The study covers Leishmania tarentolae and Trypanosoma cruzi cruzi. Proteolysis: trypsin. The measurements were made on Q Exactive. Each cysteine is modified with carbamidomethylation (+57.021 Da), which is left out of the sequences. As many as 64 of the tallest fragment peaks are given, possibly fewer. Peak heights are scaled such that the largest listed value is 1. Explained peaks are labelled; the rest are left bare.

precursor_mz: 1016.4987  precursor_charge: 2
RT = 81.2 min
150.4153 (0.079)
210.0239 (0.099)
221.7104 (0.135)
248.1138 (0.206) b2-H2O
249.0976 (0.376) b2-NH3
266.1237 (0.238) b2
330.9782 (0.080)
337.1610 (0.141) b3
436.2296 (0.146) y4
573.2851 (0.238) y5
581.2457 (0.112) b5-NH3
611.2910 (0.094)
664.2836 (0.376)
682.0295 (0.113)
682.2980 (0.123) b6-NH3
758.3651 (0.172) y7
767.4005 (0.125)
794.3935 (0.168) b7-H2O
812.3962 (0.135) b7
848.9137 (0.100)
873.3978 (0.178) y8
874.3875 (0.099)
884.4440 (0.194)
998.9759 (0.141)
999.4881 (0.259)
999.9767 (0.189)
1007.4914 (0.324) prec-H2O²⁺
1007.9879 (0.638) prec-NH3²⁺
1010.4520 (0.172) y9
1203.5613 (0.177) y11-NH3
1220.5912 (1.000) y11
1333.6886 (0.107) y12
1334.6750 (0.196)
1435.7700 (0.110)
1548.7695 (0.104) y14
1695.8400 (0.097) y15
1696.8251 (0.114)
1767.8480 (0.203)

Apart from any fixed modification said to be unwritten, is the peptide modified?
No, none to report.

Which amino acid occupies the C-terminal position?
Arginine, i.e. R.

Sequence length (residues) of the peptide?
The peptide is 18 residues long.

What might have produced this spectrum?
QHAFNTLPLHDANHFGGR
P(correct): 0.99
Other possibilities: none

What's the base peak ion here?
You are looking at y11 at m/z 1220.5912, which corresponds to the last 11 residues (PLHDANHFGGR), charge 1+.

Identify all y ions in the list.
y4, y5, y7, y8, y9, y11, y12, y14 and y15.

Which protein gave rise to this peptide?
Uncharacterized protein (C4B63_21g41, A0A2V2VGP1, Trypanosoma cruzi), residues 42 to 59 (shared; other genes: 2).